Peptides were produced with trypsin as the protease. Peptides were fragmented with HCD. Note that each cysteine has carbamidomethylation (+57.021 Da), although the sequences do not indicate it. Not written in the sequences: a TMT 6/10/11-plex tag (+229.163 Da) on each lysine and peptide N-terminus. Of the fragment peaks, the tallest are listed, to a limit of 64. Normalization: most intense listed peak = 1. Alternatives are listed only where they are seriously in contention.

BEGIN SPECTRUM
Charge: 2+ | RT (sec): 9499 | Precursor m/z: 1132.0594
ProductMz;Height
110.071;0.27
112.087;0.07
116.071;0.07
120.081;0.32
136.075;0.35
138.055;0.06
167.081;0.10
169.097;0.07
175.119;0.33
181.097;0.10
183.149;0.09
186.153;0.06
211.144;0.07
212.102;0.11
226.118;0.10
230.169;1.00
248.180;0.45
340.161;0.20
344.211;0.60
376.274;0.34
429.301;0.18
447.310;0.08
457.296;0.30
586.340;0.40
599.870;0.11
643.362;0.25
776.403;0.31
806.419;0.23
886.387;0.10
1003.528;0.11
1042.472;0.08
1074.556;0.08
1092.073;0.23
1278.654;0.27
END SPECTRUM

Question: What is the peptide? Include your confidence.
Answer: NLEGY[Phospho]VGFANLPNQVYR
Certainty: 99%

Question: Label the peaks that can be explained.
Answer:
| m/z | ion |
|---|---|
| 112.087 | imm(R-NH3) |
| 120.081 | imm(F) |
| 136.075 | imm(Y) |
| 175.119 | y1 |
| 183.149 | LP-CO internal |
| 211.144 | LP internal |
| 212.102 | PN internal |
| 230.169 | cleaved tag |
| 340.161 | PNQ internal |
| 344.211 | b1 |
| 429.301 | a2 |
| 457.296 | b2 |
| 586.340 | b3 |
| 643.362 | b4 |
| 776.403 | y6 |
| 886.387 | b5 |
| 1003.528 | y8 |
| 1042.472 | b7 |
| 1074.556 | y9 |
| 1278.654 | y11 |

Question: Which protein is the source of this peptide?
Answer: Septin-7 (Septin7, O55131), residues 25 to 41.

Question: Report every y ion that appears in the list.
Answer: y1, y6, y8, y9 and y11.

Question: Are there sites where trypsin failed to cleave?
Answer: No, none.

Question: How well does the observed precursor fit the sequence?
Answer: Theoretical m/z 1132.0591; mass error +0.2 ppm.